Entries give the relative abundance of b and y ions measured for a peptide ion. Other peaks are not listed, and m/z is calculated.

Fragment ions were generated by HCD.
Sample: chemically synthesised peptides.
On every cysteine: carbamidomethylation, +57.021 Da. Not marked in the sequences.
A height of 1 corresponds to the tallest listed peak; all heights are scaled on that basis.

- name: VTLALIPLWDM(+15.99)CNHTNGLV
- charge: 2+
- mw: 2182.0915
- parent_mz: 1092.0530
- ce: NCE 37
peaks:
201.123 = 0.228 b2; 314.207 = 0.424 b3; 385.245 = 1.000 b4; 498.329 = 0.331 b5; 640.341 = 0.219 y6;
754.384 = 0.085 y7; 914.415 = 0.085 y8; 1061.450 = 0.080 y9; 1176.477 = 0.079 y10; 1572.693 = 0.085 y13

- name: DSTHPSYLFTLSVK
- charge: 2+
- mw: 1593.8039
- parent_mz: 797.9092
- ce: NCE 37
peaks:
147.113 = 0.863 y1; 203.066 = 0.059 b2; 246.181 = 0.418 y2; 333.213 = 0.597 y3; 441.173 = 0.785 b4;
446.297 = 0.284 y4; 451.206 = 0.049 b8++; 524.740 = 0.043 b9++; 538.226 = 0.041 b5; 547.345 = 0.364 y5;
575.264 = 0.059 b10++; 577.826 = 0.068 y10++; 625.258 = 0.142 b6; 646.356 = 0.054 y11++; 694.413 = 0.296 y6;
788.321 = 0.362 b7; 807.497 = 0.156 y7; 901.405 = 0.735 b8; 970.561 = 0.110 y8; 1048.473 = 0.401 b9;
1057.593 = 0.182 y9; 1149.521 = 0.170 b10; 1154.646 = 1.000 y10; 1262.605 = 0.064 b11; 1349.637 = 0.033 b12

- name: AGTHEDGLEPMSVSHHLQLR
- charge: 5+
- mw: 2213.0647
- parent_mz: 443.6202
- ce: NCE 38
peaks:
129.066 = 0.045 b2; 175.119 = 0.354 y1; 288.203 = 0.122 y2; 333.706 = 0.273 y5++; 367.172 = 0.067 b4;
402.235 = 0.179 y6++; 416.262 = 0.243 y3; 445.751 = 0.185 y7++; 495.286 = 0.061 y8++; 496.215 = 0.104 b5;
529.346 = 0.646 y4; 538.802 = 0.186 y9++; 604.322 = 0.061 y10++; 611.242 = 0.054 b6; 666.405 = 1.000 y5;
668.263 = 0.358 b7; 781.348 = 0.294 b8; 803.464 = 0.170 y6; 890.495 = 0.324 y7; 910.390 = 0.133 b9;
989.564 = 0.026 y8; 1076.596 = 0.071 y9

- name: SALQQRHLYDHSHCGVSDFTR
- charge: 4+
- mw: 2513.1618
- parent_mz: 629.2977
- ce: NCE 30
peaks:
159.076 = 0.398 b2; 175.119 = 0.310 y1; 272.160 = 0.106 b3; 276.167 = 0.066 y2; 411.222 = 0.208 b7++;
423.235 = 0.589 y3; 467.764 = 0.135 b8++; 471.211 = 0.116 y8++; 538.262 = 0.192 y4; 539.740 = 0.315 y9++;
549.296 = 0.059 b9++; 578.602 = 0.117 b14+++; 583.256 = 0.172 y10++; 597.609 = 0.175 b15+++; 606.810 = 0.244 b10++;
625.294 = 1.000 y5; 651.786 = 0.323 y11++; 675.339 = 0.174 b11++; 684.379 = 0.128 b6; 697.985 = 0.068 b18+++;
705.657 = 0.261 y17+++; 709.299 = 0.184 y12++; 718.855 = 0.145 b12++; 724.362 = 0.200 y6; 748.344 = 0.308 y18+++;
781.384 = 0.813 y7; 786.038 = 0.376 y19+++; 787.385 = 0.138 b13++; 790.831 = 0.251 y13++; 821.438 = 0.154 b7;
847.373 = 0.127 y14++; 895.911 = 0.073 b15++; 915.902 = 0.105 y15++; 941.415 = 0.746 y8; 1078.474 = 0.110 y9;
1165.505 = 0.094 y10; 1212.612 = 0.075 b10

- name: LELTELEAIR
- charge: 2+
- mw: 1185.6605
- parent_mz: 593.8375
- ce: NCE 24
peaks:
175.119 = 0.072 y1; 243.134 = 1.000 b2; 288.203 = 0.041 y2; 356.218 = 0.178 b3; 359.240 = 0.096 y3;
365.708 = 0.006 y6++; 416.232 = 0.020 y7++; 457.266 = 0.085 b4; 472.774 = 0.181 y8++; 488.283 = 0.165 y4;
537.295 = 0.025 y9++; 586.308 = 0.056 b5; 601.367 = 0.232 y5; 699.392 = 0.020 b6; 730.409 = 0.245 y6;
828.435 = 0.011 b7; 831.457 = 0.451 y7; 899.472 = 0.014 b8; 944.541 = 0.561 y8; 1012.556 = 0.006 b9;
1073.584 = 0.056 y9

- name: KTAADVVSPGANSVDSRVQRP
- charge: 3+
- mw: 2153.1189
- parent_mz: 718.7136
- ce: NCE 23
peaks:
116.071 = 0.108 y1; 301.187 = 0.145 b3; 371.720 = 0.459 y6++; 372.224 = 0.143 b4; 487.251 = 0.234 b5;
586.320 = 0.211 b6; 685.388 = 0.209 b7; 691.860 = 0.490 y13++; 735.376 = 0.859 y14++; 784.911 = 0.867 y15++;
834.445 = 0.861 y16++; 891.958 = 0.263 y17++; 927.477 = 0.390 y18++; 962.995 = 1.000 y19++; 1013.519 = 0.959 y20++

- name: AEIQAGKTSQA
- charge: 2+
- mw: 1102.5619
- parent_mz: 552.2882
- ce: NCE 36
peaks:
201.087 = 1.000 b2; 218.114 = 0.066 y2; 305.146 = 0.038 y3; 314.171 = 0.120 b3; 395.706 = 0.019 y8++;
406.193 = 0.053 y4; 442.230 = 0.046 b4; 513.267 = 0.025 b5; 534.288 = 0.091 y5; 570.288 = 0.008 b6;
591.310 = 0.383 y6; 662.347 = 0.563 y7; 790.405 = 0.133 y8; 799.431 = 0.020 b8; 886.463 = 0.019 b9;
903.489 = 0.065 y9

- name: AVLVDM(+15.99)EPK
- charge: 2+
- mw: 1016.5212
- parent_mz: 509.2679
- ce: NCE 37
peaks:
147.113 = 0.064 y1; 171.113 = 0.750 b2; 244.166 = 1.000 y2; 284.197 = 0.152 b3; 367.673 = 0.013 y6++;
373.208 = 0.055 y3; 424.215 = 0.005 y7++; 520.244 = 0.270 y4; 635.271 = 0.570 y5; 734.339 = 0.483 y6;
847.423 = 0.315 y7

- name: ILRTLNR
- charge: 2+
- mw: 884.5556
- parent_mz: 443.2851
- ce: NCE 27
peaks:
175.119 = 1.000 y1; 227.175 = 0.318 b2; 289.162 = 0.100 y2; 330.201 = 0.230 y5++; 356.229 = 0.026 b6++;
383.277 = 0.237 b3; 386.743 = 0.254 y6++; 402.246 = 0.126 y3; 484.324 = 0.067 b4; 503.294 = 0.724 y4;
597.408 = 0.188 b5; 659.395 = 0.067 y5; 711.451 = 0.976 b6